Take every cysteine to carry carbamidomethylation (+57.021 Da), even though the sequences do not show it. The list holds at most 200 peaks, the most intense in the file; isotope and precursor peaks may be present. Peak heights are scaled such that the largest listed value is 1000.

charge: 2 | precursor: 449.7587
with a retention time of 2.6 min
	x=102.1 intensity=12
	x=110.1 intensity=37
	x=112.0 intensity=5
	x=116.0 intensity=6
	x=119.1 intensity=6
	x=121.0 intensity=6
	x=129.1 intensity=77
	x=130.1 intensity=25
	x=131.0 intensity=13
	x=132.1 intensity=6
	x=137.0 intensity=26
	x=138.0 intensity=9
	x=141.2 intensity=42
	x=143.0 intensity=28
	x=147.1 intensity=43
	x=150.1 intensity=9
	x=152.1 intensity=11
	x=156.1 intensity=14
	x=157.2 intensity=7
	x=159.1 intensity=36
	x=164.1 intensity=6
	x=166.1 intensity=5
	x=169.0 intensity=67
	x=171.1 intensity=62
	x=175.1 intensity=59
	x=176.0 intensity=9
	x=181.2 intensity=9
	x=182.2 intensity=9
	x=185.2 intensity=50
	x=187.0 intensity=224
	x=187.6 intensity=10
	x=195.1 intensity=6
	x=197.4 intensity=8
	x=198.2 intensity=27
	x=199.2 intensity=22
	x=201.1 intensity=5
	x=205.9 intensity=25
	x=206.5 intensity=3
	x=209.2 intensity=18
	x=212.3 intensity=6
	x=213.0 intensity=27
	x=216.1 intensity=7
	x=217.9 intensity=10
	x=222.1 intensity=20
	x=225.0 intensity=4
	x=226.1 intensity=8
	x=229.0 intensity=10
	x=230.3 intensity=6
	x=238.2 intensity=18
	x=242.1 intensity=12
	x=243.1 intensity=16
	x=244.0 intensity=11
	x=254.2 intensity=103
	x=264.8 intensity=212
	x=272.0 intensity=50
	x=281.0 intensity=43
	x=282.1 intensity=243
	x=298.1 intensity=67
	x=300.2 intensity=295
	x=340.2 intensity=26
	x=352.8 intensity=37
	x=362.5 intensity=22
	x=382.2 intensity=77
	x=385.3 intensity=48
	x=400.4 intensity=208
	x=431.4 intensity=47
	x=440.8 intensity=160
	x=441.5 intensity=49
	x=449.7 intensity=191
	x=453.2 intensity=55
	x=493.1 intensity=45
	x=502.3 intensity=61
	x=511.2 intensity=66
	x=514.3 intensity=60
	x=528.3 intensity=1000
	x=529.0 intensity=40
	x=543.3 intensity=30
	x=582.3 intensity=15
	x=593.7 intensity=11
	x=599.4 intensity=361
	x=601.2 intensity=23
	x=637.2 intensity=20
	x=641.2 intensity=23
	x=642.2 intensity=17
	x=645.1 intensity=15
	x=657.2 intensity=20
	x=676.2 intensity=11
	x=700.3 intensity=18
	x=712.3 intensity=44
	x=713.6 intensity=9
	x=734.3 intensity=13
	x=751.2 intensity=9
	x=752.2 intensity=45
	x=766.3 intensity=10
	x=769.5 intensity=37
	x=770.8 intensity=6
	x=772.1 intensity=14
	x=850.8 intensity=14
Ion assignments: {"147.1": "y1 +K", "431.4": "y3 +QR", "528.3": "y4 +P", "264.8": "y4^2", "599.4": "y5 +A", "769.5": "y7 +GL", "385.3": "y7^2", "187.0": "b2 +EG", "300.2": "b3 +L", "129.1": "y1-H2O", "169.0": "b2-H2O", "282.1": "b3-H2O", "159.1": "a2", "440.8": "parent-H2O^2"}
Proposed sequence: EGLAPQRK
Confidence: confident, 99%
Next best: none in contention
Mods: none
Error: -0.4 ppm
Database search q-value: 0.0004
Order not fixed by the main ion series: Q6-R7

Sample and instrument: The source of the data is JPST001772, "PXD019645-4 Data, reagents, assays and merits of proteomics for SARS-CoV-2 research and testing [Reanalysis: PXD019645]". Digestion enzyme: trypsin. Spectrometer: Orbitrap Fusion Lumos. Low-resolution MS/MS; allow 0.5 m/z on fragment masses.